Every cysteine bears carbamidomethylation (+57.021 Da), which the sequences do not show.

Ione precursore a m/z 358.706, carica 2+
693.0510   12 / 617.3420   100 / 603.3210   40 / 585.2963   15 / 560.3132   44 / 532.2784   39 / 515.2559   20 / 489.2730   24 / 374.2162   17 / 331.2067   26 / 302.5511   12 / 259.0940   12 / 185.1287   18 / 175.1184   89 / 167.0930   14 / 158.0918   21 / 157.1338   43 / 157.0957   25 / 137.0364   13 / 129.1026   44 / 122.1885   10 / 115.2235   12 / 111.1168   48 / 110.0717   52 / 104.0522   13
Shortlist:
1) VGAGTGVR: confident, 99%
Formula: C29H53N11O10 | Calculated mass: 715.3977 Da | Backbone bonds with an ion: 5 of 7 | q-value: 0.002 | Protein: Ribosome-binding factor A (rbfA, P9WHJ7) | Residues: 83-90 | Order not shown by the fragments: G4-T5, G6-V7
Peak annotations:
693.0510   12 = ? / 617.3420   100 = y7 / 603.3210   40 = ? / 585.2963   15 = ? / 560.3132   44 = y6 / 532.2784   39 = ? / 515.2559   20 = ? / 489.2730   24 = y5 / 374.2162   17 = ? / 331.2067   26 = y3 / 302.5511   12 = ? / 259.0940   12 = ? / 185.1287   18 = ? / 175.1184   89 = y1 / 167.0930   14 = ? / 158.0918   21 = y1-NH3 / 157.1338   43 = ? / 157.0957   25 = b2 / 137.0364   13 = ? / 129.1026   44 = a2 / 122.1885   10 = ? / 115.2235   12 = ? / 111.1168   48 = ? / 110.0717   52 = ? / 104.0522   13 = ?

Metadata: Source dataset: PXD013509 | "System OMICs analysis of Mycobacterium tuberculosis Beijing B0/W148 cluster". Sample source (organism): Mycobacterium tuberculosis. Conditions of this sample: material: cells; medium: Middlebrook 7H9 with OADC; extract: whole-cell lysate, in-gel trypsin digest. Proteins were subjected to digestion with trypsin. Run on Q Exactive.